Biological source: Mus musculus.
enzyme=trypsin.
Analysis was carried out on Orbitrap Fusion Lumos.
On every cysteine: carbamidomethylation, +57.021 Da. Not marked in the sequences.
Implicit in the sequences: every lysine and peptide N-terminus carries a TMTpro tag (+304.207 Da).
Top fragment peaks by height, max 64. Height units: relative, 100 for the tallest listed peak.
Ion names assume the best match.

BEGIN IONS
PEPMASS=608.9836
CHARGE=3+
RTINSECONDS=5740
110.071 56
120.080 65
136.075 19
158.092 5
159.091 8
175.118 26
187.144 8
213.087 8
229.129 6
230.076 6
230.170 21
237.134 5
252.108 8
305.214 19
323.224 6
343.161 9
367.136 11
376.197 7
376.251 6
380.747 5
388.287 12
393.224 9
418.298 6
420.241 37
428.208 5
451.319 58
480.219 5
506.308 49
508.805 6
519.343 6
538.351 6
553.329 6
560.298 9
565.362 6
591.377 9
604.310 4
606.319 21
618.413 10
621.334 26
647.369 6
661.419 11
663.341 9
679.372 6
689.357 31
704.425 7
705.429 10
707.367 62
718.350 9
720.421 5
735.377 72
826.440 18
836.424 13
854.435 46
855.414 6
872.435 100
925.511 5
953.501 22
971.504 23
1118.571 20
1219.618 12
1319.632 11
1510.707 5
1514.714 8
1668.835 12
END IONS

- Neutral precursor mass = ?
  Subtract 1.00728 from the m/z and multiply the result by 3: 1823.929 Da.

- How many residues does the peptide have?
  It contains 12 residues.

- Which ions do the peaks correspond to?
  imm(H) = 110.07, imm(F) = 120.08, y1-NH3 = 158.09, imm(W) = 159.09, y1 = 175.12, y2-NH3 = 229.13, internal ND = 230.08, internal VH = 237.13, internal HN = 252.11, intact tag = 305.21, internal NDI = 343.16, internal HND = 367.14, y3-NH3 = 376.20, y3 = 393.22, b1 = 420.24, y7-NH3²⁺ = 428.21, internal HNDI = 480.22, y4 = 506.31, y5-NH3 = 604.31, b2 = 606.32, y5 = 621.33, a3 = 679.37, b3-H2O = 689.36, b3 = 707.37, y6-NH3 = 718.35, y6 = 735.38, a4 = 826.44, b4-H2O = 836.42, b4 = 854.44, y7-NH3 = 855.41, y7 = 872.44, a5 = 925.51, b5 = 953.50, y8 = 971.50, y9 = 1118.57, y10 = 1219.62, b8 = 1319.63

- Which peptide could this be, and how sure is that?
  DWTFVHNDIFAR (near certain, 99%)